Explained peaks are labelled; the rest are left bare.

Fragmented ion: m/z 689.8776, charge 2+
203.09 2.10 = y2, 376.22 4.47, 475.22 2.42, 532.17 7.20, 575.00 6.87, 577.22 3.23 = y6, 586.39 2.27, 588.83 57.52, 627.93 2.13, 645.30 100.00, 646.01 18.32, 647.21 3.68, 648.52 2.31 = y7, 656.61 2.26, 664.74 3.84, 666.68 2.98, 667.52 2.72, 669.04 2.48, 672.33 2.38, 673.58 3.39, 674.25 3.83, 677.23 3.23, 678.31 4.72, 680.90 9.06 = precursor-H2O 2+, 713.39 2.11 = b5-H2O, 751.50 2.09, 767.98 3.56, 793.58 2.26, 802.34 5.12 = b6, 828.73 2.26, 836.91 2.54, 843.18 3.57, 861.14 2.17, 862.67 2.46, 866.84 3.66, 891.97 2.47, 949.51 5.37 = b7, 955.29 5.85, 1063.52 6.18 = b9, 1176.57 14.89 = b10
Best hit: [+229.1629]-TDPTSAFGGIIA [very likely, 90%]
Formula: C59[13C]4H100N13[15N]O20 | Precursor error: +4.6 ppm | Intensity explained: 16% | Bonds covered: 5 of 11 | Protein match: Bifunctional purine biosynthesis protein PurH (purH, Q8X611) | Position in protein: 310-321 | Protein's organism: Escherichia coli | Peptide ends: one end was not made by the enzyme | Order taken from the database: T1-S5, I11-A12

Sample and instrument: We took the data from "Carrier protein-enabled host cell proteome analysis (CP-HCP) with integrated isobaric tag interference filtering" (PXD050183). The sample was sourced from Escherichia coli. The sample: strain: DH5-alpha; material: cell lysate digest; medium: LB broth. The proteins had been digested by trypsin. Fragment spectra were generated by CID and measured on Orbitrap Fusion. MS2 resolution: low (0.5 m/z tolerance).